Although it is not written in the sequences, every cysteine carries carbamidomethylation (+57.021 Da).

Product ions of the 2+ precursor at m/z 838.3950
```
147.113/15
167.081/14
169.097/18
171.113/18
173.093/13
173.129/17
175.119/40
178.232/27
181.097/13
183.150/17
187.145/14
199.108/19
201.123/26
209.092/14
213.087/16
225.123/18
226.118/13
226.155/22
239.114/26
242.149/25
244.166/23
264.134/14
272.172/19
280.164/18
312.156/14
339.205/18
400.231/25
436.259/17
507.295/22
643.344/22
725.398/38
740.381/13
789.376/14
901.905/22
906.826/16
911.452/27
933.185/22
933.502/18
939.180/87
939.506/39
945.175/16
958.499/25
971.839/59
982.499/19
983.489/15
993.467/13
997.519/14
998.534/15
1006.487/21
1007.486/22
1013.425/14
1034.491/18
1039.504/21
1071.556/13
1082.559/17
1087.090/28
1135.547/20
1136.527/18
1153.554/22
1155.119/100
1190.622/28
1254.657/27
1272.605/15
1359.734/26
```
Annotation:
mz,ion
175.119,y1 +R
272.172,y2 +P
400.231,y4 +GA
725.398,y7 +PVE
911.452,y9 +GE
982.499,y10 +A
1039.504,y11 +G
1153.554,y12 +N
1135.547,y12-18
1136.527,y12-17
312.156,b3-98
Likeliest peptide: S(+79.97)LELNGAGEPVEGAPR
Certainty: fairly high
Other possibilities: -
Modified residues: phosphorylation on S1
Formula: C67H111N20O28P
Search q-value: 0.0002
Residues whose order the peaks leave open: S1-L4, G8-E9, P10-E12, G13-A14

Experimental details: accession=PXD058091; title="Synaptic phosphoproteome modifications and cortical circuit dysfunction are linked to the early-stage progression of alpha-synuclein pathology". Organism: Mus musculus. Enzymatic digestion was performed using trypsin. Fragment spectra were generated by HCD and measured on Orbitrap Fusion Lumos.